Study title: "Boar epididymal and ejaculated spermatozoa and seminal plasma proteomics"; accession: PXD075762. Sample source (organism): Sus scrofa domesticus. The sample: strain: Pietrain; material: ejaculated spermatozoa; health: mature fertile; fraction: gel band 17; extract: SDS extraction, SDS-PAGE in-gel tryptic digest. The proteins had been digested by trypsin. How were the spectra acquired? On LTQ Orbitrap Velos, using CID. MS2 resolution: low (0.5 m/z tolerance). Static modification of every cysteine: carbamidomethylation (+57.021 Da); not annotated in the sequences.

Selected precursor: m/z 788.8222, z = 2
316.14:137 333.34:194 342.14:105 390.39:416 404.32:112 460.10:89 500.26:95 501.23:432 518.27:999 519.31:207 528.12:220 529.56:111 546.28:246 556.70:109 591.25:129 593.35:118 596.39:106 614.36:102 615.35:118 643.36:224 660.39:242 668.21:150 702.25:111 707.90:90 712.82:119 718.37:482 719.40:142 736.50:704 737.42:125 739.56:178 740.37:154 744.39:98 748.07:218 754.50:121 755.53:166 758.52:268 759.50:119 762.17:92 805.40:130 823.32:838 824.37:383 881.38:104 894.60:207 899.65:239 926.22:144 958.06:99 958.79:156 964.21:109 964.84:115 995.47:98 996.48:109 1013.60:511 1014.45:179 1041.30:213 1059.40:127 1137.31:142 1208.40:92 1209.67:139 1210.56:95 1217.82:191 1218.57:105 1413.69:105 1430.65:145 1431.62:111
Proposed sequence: ETEGM[Oxidation]NYW[Dioxidation]QGWK [very likely]
Modifications: oxidation on M5 and dioxidation on W8 | Explained intensity: 41% | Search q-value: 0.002 | Observed mass: 1575.630 Da | Order not fixed by the main ion series: E1-M5
Peak assignments: y_2 +WK 333.34, y_3 +G 390.39, y_4 +Q 518.27, y_5 +W[Dioxidation] 736.50, y_6 +Y 899.65, y_7 +N 1013.60, b_8 1059.40, b_11 +QGW 1430.65, y_5-H2O 718.37, b_5-H2O 546.28, b_6-H2O 660.39, b_11-NH3 1413.69, y_4 13C 519.31, y_5-H2O 13C 719.40, y_5 13C 737.42, y_7 13C 1014.45, b_11 13C 1431.62